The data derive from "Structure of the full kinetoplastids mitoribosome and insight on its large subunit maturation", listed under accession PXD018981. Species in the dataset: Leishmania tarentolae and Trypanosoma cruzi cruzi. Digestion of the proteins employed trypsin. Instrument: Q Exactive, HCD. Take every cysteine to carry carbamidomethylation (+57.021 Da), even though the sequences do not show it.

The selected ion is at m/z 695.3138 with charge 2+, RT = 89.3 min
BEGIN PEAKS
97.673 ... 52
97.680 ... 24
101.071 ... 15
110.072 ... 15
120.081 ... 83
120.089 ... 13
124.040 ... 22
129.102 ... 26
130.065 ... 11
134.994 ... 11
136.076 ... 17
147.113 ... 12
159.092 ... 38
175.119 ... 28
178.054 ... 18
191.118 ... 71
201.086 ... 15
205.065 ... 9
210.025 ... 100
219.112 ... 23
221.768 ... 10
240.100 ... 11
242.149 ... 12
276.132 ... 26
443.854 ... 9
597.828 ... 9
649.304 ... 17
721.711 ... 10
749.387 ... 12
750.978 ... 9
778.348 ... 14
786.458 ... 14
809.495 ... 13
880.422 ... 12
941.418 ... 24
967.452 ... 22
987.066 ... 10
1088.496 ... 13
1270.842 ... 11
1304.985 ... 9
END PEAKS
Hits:
1. AFGM(+15.99)SMMTIQEK | near certain, 99%
PTMs: oxidation on M4; Calculated mass: 1388.6138 Da; Mass error: -0.6 ppm; Intensity explained: 35%; Backbone bonds with an ion: 6 of 11; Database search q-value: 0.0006; Precursor neutral mass: 1388.613 Da
Peak annotations:
BEGIN PEAKS
97.673 ... 52 <?>
97.680 ... 24 <?>
101.071 ... 15 <immonium Q>
110.072 ... 15 <?>
120.081 ... 83 <immonium F>
120.089 ... 13 <?>
124.040 ... 22 <?>
129.102 ... 26 <y1-H2O>
130.065 ... 11 <?>
134.994 ... 11 <?>
136.076 ... 17 <?>
147.113 ... 12 <y1>
159.092 ... 38 <?>
175.119 ... 28 <?>
178.054 ... 18 <?>
191.118 ... 71 <a2>
201.086 ... 15 <?>
205.065 ... 9 <?>
210.025 ... 100 <?>
219.112 ... 23 <b2>
221.768 ... 10 <?>
240.100 ... 11 <?>
242.149 ... 12 <?>
276.132 ... 26 <b3>
443.854 ... 9 <?>
597.828 ... 9 <?>
649.304 ... 17 <?>
721.711 ... 10 <?>
749.387 ... 12 <y6>
750.978 ... 9 <?>
778.348 ... 14 <?>
786.458 ... 14 <?>
809.495 ... 13 <?>
880.422 ... 12 <y7>
941.418 ... 24 <?>
967.452 ... 22 <y8>
987.066 ... 10 <?>
1088.496 ... 13 <?>
1270.842 ... 11 <?>
1304.985 ... 9 <?>
END PEAKS